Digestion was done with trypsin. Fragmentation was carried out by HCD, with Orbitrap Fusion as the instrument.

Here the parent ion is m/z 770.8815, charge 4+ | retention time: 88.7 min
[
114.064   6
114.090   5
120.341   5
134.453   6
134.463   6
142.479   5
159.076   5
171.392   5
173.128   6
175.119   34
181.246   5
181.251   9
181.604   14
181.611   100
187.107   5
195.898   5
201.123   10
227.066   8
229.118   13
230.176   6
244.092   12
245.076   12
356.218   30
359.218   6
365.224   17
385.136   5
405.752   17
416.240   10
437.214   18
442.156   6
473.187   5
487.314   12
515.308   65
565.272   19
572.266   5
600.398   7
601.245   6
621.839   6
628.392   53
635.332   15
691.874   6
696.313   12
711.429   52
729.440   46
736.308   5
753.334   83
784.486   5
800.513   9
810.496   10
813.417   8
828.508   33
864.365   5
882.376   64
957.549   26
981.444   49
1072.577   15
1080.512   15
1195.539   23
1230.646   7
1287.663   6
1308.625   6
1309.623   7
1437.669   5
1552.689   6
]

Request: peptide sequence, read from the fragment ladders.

The precursor is at m/z 770.8815, its charge is 4+, and its neutral mass is 3079.497 Da.

Stepping through the y ions from the C-terminus, beginning from water plus a proton (19.018):
y1 175.119: +156.101 = R
y3 437.214: +262.095 = possibly D + F, or M + M (order not shown)
y4 565.272: +128.058 = Q
y5 696.313: +131.041 = M
y6 753.334: +57.021 = G
y7 882.376: +129.042 = E
y8 981.444: +99.068 = V
y9 1080.512: +99.068 = V
y10 1195.539: +115.027 = D
y11 1308.625: +113.086 = L/I
y12 1437.669: +129.044 = E
y13 1552.689: +115.020 = D
Step from the last y ion to MH+: 1527.82 = an open gap

b ions: N-terminus first, starting mass one proton (1.007):
b1 359.218: +358.211 = E with the terminal +229.16
b2 416.240: +57.022 = G
b3 515.308: +99.068 = V
b4 628.392: +113.084 = L/I
b5 729.440: +101.048 = T
b6 828.508: +99.068 = V
b7 957.549: +129.041 = E
b8 1072.577: +115.028 = D
b10 1230.646: +158.069 = possibly A + S, or G + T (order not shown)
b11 1287.663: +57.017 = G

Between the cleavages of b 1287.663 and y 1552.689, by the precursor mass: 241.16 = possibly L/I + Q (order not shown)

Together the steps give (tmt)-EGVLTVED[gap 158.069]G[gap 241.16]DELDVVEGMQ[gap 262.095]R, with each open stretch written as its mass. Any L could be I.

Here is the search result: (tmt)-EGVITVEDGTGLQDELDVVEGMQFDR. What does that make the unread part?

- GT: calculated 158.069, observed 158.069
- LQ: calculated 241.143, observed 241.16
- FD: calculated 262.095, observed 262.095
Its calculated mass is 3079.486 Da, and the precursor gives 3079.497.

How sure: 99%
Assigned peaks: [(175.119, "y1"), (437.214, "y3"), (565.272, "y4"), (696.313, "y5"), (753.334, "y6"), (882.376, "y7"), (981.444, "y8"), (1080.512, "y9"), (1195.539, "y10"), (1308.625, "y11"), (1437.669, "y12"), (1552.689, "y13"), (359.218, "b1"), (416.240, "b2"), (515.308, "b3"), (628.392, "b4"), (729.440, "b5"), (828.508, "b6"), (957.549, "b7"), (1072.577, "b8"), (1230.646, "b10"), (1287.663, "b11"), (736.308, "y6-NH3"), (864.365, "y7-H2O"), (711.429, "b5-H2O"), (810.496, "b6-H2O"), (487.314, "a3"), (800.513, "a6"), (159.076, "int(GT)"), (173.128, "int(TV-CO)"), (201.123, "int(TV)"), (227.066, "int(ED-H2O)"), (229.118, "int(VE)"), (244.092, "int(QD)"), (245.076, "int(ED)"), (473.187, "int(DELD)"), (1309.623, "y11 isotope")]